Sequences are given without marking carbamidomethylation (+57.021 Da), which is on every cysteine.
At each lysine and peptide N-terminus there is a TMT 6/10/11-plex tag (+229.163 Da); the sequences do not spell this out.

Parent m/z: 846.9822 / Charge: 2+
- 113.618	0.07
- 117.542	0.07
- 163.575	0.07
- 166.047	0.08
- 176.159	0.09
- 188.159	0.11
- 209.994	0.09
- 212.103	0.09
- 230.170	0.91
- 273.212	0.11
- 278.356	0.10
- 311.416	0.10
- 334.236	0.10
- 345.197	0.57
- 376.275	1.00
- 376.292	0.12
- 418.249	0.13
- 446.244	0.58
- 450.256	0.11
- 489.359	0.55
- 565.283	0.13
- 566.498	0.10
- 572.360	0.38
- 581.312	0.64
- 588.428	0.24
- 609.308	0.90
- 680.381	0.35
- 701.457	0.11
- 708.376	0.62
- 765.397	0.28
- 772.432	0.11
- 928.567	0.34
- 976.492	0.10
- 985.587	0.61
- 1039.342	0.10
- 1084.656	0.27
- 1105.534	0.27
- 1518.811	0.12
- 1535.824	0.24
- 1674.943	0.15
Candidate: DTYVGPNEVLK, probability 99%
Mods: only the fixed ones; Formula: C71[13C]8H127N15[15N]2O23; Calculated monoisotopic mass: 1691.9500 Da; Mass error: -0.1 ppm; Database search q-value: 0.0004; Source protein: Protein TASOR (Tasor, Q69ZR9); Residues: 409-419; Protein's organism: Mus musculus; Neutral mass: 1691.950 Da; Residues the ladder does not order: P6-N7
Interpreted peaks: 212.103 -> int(PN), 230.170 -> whole tag, 345.197 -> b1+, 376.275 -> y1+, 418.249 -> a2+, 446.244 -> b2+, 489.359 -> y2+, 581.312 -> a3+, 588.428 -> y3+, 609.308 -> b3+, 680.381 -> a4+, 708.376 -> b4+, 765.397 -> b5+, 928.567 -> y6+, 976.492 -> b7+, 985.587 -> y7+, 1084.656 -> y8+, 1105.534 -> b8+

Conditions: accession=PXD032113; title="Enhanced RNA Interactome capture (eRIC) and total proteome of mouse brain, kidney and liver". Sample from Mus musculus. Conditions of this sample: strain: C57BL/6J; genotype: wild type. The sample was digested using trypsin. The experiment used Orbitrap Fusion Lumos as its mass spectrometer.